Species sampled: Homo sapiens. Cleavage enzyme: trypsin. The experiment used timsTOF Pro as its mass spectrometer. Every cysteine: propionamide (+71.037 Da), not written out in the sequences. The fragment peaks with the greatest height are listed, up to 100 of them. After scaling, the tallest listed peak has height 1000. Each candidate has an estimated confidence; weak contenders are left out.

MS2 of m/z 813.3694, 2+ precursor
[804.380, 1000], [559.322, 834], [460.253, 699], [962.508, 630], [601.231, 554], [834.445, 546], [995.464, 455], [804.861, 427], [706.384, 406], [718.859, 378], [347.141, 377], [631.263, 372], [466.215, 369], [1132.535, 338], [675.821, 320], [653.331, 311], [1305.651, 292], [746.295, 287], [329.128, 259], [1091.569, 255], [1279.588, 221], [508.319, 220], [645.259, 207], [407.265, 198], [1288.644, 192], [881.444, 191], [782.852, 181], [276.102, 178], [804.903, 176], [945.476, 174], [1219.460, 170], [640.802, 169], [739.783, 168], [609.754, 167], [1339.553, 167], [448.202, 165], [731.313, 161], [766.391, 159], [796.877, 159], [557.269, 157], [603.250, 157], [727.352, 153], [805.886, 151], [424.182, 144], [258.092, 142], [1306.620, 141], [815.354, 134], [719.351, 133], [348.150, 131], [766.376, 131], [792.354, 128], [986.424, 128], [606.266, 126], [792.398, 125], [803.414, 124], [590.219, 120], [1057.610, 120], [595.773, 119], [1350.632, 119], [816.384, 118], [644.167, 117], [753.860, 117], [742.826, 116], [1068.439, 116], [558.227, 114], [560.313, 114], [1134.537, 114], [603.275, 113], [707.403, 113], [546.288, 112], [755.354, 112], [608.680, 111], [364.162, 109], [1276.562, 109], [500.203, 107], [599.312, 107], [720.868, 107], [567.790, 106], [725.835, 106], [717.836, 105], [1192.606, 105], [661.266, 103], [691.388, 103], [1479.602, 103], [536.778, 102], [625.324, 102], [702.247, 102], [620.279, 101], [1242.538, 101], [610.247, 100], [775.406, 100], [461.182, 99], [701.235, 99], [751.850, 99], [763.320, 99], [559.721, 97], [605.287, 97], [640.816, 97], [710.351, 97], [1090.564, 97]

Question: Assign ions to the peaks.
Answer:
b10-H2O++: 601.231
y8+: 995.464
precursor-NH3++: 804.861
b3+: 347.141
b5+: 631.263
y9+: 1132.535
y11++: 675.821
b6+: 746.295
b3-H2O+: 329.128
y10+: 1279.588
y4+: 508.319
y3+: 407.265
b2+: 276.102
b10+: 1219.460
b12-H2O++: 731.313
y6+: 766.391
b2-H2O+: 258.092
y11+: 1350.632
a5+: 603.275
y12-NH3++: 717.836
b12+: 1479.602
b10++: 610.247
b9++: 559.721

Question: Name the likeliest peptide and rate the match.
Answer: CTAFHDNEETFLK
Confidence in the match: 99%

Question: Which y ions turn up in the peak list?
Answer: y3, y4, y6, y8, y9, y10 and y11.